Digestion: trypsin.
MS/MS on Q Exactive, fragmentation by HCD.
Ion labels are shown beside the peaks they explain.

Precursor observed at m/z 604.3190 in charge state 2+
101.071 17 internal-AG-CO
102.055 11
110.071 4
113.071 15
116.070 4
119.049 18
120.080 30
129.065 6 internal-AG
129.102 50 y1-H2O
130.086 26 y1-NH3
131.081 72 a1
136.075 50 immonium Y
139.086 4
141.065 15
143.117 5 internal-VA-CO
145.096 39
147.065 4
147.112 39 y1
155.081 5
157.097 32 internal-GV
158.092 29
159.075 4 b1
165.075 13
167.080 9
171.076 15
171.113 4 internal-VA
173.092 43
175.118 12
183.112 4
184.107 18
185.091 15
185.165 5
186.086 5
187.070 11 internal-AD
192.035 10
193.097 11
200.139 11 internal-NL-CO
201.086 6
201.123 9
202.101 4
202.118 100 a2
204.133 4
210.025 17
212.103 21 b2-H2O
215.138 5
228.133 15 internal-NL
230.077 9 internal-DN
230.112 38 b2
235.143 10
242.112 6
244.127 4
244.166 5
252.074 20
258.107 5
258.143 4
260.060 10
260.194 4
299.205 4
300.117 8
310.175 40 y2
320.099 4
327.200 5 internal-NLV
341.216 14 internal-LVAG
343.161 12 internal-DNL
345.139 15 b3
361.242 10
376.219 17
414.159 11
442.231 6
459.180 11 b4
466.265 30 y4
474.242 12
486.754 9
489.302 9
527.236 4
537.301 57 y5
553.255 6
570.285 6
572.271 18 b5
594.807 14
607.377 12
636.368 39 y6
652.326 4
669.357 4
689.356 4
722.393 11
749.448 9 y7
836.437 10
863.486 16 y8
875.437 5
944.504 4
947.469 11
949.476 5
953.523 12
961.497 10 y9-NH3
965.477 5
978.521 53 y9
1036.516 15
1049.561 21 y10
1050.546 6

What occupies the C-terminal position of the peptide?
It is lysine (K).

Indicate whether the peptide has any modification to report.
Yes. Modification(s): carbamidomethylation on the N-terminus.

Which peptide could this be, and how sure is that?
{"[Carbamidomethyl]-TADNLVAGVYK": "probable, 85%"}

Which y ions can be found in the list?
y1, y2, y4, y5, y6, y7, y8, y9 and y10.

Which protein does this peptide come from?
Delta-1-pyrroline-5-carboxylate dehydrogenase, mitochondrial (DDB_G0283293, Q54RA2, Dictyostelium discoideum), residues 288 to 298.

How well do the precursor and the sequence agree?
Calc. m/z 604.3195, error -0.8 ppm.